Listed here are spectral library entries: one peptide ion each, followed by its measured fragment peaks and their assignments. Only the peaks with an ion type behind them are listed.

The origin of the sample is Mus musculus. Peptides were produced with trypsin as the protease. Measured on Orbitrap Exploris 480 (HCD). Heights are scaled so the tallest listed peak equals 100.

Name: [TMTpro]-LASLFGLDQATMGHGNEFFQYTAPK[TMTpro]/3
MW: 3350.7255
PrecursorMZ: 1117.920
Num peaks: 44
101.072 2 immonium Q
110.072 19 immonium H
120.082 8 immonium F
167.093 5 int(GH-CO)
195.088 4 int(GH)
244.094 3 int(DQ)
276.135 2 int(FQ)
305.215 14 cleaved tag
390.305 10 a1
418.300 23 b1
433.209 3 int(FGLD)
438.175 2 int(HGNE)
451.321 20 y1
489.337 14 b2
548.375 100 y2
558.359 4 b3-H2O
576.370 16 b3
619.413 20 y3
661.460 4 a4
671.444 6 b4-H2O
689.455 21 b4
720.461 13 y4
808.530 3 a5
836.524 17 b5
873.967 4 b14^2
883.525 11 y5
893.546 17 b6
902.477 4 b15^2
959.500 4 b16^2
994.557 3 y6-NH3
1006.631 10 b7
1011.584 4 y6
1024.020 10 b17^2
1097.555 4 b18^2
1121.657 18 b8
1158.654 4 y7
1171.089 2 b19^2
1235.118 4 b20^2
1249.718 6 b9
1320.753 6 b10
1403.793 3 b11-H2O
1421.801 4 b11
1605.831 2 y11
1609.863 5 b13
Reliability: 99%